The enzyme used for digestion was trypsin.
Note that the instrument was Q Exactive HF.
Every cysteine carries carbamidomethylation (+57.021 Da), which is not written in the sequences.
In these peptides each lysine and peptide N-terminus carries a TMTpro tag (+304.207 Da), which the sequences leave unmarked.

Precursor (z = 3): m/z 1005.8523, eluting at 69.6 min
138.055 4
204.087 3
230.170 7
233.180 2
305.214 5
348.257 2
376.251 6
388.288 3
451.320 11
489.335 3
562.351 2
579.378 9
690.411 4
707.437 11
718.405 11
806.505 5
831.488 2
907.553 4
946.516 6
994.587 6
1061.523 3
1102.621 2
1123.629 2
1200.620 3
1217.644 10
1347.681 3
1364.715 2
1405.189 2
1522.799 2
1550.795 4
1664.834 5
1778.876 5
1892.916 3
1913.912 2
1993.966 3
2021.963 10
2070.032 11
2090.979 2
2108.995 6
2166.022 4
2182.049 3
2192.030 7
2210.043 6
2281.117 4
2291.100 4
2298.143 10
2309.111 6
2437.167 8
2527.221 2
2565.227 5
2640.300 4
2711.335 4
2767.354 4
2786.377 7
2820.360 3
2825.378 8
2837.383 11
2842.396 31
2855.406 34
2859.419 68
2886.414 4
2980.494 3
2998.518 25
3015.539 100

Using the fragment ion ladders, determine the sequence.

For precursor m/z 1005.8523 and charge 3+: neutral mass 3014.535 Da.

The y series goes from the C-terminus, and its starting value is water plus a proton (19.018):
y1 451.320: +432.302 = K(+304.21)
y2 579.378: +128.058 = Q
y3 707.437: +128.059 = Q
y4 806.505: +99.068 = V
y5 907.553: +101.048 = T
y6 994.587: +87.034 = S
y7 1123.629: +129.042 = E
y 2070.032: +946.403 = a stretch of undetermined residues
y 2298.143: +228.111 = maybe D + L/I, or E + V, or M + P; order not shown
y 2527.221: +229.078 = maybe D + N; order not shown
y 2640.300: +113.079 = L/I
Step from the last y ion to MH+: 375.24 = A with the terminal +304.21

Stepping through the b ions from the N-terminus, beginning from a proton (1.007):
b1 376.251: +375.244 = A with the terminal +304.21
b2 489.335: +113.084 = L/I
b4 718.405: +229.070 = maybe D + N; order not shown
b5 831.488: +113.083 = L/I
b6 946.516: +115.028 = D
b7 1102.621: +156.105 = R
b8 1217.644: +115.023 = D
b9 1364.715: +147.071 = F
b10 1550.795: +186.080 = W
b11 1664.834: +114.039 = N
b12 1778.876: +114.042 = N
b13 1892.916: +114.040 = N
b14 2021.963: +129.047 = E
b15 2108.995: +87.032 = S
b16 2210.043: +101.048 = T
b17 2309.111: +99.068 = V
b18 2437.167: +128.056 = Q
b19 2565.227: +128.060 = Q
(MH+ - H2O) less the final b ion: 432.30 = K(+304.21)

From these steps alone: AL{229.070}LDRDFWNNNESTVQQK. Any L could be I.

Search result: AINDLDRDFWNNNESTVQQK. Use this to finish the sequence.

The gap of 229.070 is ND, calculated 229.070.
Its calculated mass is 3014.534 Da, and the precursor gives 3014.535.

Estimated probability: 99%
Explained peaks:
y1: 451.320
y2: 579.378
y3: 707.437
y4: 806.505
y5: 907.553
y6: 994.587
y7: 1123.629
y14: 2070.032
y16: 2298.143
y18: 2527.221
y19: 2640.300
b1: 376.251
b2: 489.335
b4: 718.405
b5: 831.488
b6: 946.516
b7: 1102.621
b8: 1217.644
b9: 1364.715
b10: 1550.795
b11: 1664.834
b12: 1778.876
b13: 1892.916
b14: 2021.963
b15: 2108.995
b16: 2210.043
b17: 2309.111
b18: 2437.167
b19: 2565.227
y2-NH3: 562.351
y3-NH3: 690.411
y16-NH3: 2281.117
b8-NH3: 1200.620
b9-NH3: 1347.681
b15-H2O: 2090.979
b16-H2O: 2192.030
b17-H2O: 2291.100
a1: 348.257
a10: 1522.799
a14: 1993.966
a16: 2182.049
p: 3015.539
tag ion: 305.214